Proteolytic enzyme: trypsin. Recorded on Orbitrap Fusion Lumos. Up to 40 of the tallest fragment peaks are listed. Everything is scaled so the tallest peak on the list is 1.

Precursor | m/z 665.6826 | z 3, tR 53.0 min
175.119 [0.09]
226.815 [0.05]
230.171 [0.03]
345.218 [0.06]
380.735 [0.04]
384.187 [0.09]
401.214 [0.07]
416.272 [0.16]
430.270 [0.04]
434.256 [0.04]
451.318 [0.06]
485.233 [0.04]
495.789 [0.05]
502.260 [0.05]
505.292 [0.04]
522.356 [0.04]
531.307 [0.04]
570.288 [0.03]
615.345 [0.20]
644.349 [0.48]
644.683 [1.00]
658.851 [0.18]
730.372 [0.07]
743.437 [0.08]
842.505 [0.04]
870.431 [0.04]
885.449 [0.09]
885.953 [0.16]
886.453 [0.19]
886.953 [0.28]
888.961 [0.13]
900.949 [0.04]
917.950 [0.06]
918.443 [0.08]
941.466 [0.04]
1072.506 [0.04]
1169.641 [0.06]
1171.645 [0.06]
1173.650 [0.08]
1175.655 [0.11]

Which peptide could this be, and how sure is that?
[+304.2071]-RVEAVMAGM[+15.9949]DITPER
Estimated probability: 0.95
Next best: [+304.2071]-RVEAVM[+15.9949]AGMDITPER (confidence 0.05)
The fragments leave the site open.

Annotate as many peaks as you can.
175.12,y1
345.22,b3²⁺
380.74,b4²⁺
384.19,y3-NH3
401.21,y3
430.27,b5²⁺
485.23,y4-NH3
495.79,b6²⁺
502.26,y4
531.31,b7²⁺
615.35,y5
644.35,precursor-CH4SO³⁺
644.68,precursor-CH4SO³⁺+i
730.37,y6
743.44,b4-NH3
842.51,b5-NH3
870.43,y8-CH4SO
941.47,y9-CH4SO
1072.51,y10-CH4SO

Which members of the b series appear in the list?
b3, b4, b5, b6 and b7.